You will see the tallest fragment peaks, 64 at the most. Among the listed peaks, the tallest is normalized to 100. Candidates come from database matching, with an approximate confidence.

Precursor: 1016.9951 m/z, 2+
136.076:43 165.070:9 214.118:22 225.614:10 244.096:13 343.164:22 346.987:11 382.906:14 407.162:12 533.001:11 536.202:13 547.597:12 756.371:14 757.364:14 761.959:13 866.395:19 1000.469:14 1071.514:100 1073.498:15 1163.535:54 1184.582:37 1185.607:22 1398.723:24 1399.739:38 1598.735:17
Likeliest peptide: VNEYETLLSEVSQQHEK
Certainty: 90%
Molecular formula: C87H137N23O33 | Theoretical neutral mass: 2031.9749 Da | Mass error: +0.4 ppm | Matched intensity: 50% | Measured neutral mass: 2031.976 Da | Residues the ladder does not order: V1-N2, Y4-E5, T6-L7, S9-V11, S12-K17
Fragment matches:
756.371 y6
1071.514 y9
1184.582 y10
1398.723 y12
214.118 b2
343.164 b3
244.096 int NE
536.202 int NEYE
136.076 imm(Y)

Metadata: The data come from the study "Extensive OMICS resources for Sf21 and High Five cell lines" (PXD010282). The study covers Spodoptera frugiperda and Trichoplusia ni. Experimental condition: strain: High Five; material: cells; extract: tryptic peptides, high pH reversed-phase prefractionated; method: MaxQuant Andromeda peak list, HCD FTMS. Proteins were subjected to digestion with trypsin. Peaks come from MaxQuant's processed lists, in which most multiply charged fragments are given as 1+.